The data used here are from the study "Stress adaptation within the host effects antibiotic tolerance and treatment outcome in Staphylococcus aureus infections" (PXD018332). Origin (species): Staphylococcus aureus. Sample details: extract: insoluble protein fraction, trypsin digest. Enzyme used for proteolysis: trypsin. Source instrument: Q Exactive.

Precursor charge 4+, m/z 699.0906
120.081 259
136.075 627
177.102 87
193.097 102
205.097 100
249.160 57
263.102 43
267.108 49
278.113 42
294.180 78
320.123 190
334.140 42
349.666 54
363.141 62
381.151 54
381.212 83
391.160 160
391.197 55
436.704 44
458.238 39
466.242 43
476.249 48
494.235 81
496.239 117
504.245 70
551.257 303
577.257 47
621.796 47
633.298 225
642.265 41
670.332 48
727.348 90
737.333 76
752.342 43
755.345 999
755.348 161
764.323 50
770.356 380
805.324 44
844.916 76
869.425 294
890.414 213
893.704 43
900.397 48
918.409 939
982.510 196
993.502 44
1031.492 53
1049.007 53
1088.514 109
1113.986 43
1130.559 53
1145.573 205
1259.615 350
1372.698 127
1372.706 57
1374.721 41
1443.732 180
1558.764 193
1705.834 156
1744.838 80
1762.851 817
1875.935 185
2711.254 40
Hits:
#1 HENIGFGYIGFDALNYIVHHDSFK, probability 0.99
PTMs: none | Molecular formula: C131H181N33O36 | Mass error: -0.5 ppm | Explained intensity: 79% | Cleavages seen: 21 of 23 | Taxon: Staphylococcus aureus
Fragment assignments: 120.08 Imm-F, 136.08 Imm-Y, 177.10 internal-GF-CO, 205.10 internal-GF, 263.10 internal-FD, 267.11 b2, 278.11 internal-NY, 294.18 y2, 320.12 internal-GFD, 334.14 internal-FDA, 349.67 b6^2, 363.14 b3-H2O, 381.15 b3, 381.21 y3, 391.16 internal-GFDA, 391.20 internal-LNY, 458.24 y11^3, 466.24 a4, 494.24 b4, 496.24 y4, 551.26 b5, 621.80 y10-NH3^2, 633.30 y5, 727.35 a7, 737.33 b7-H2O, 752.34 y6-H2O, 755.35 b7, 770.36 y6, 869.43 y7, 890.41 a8, 900.40 b8-H2O, 918.41 b8, 982.51 y8, 1031.49 b9, 1088.51 b10, 1145.57 y9, 1259.62 y10, 1372.70 y11, 1443.73 y12, 1558.76 y13, 1705.83 y14, 1744.84 y15-H2O, 1762.85 y15, 1875.94 y16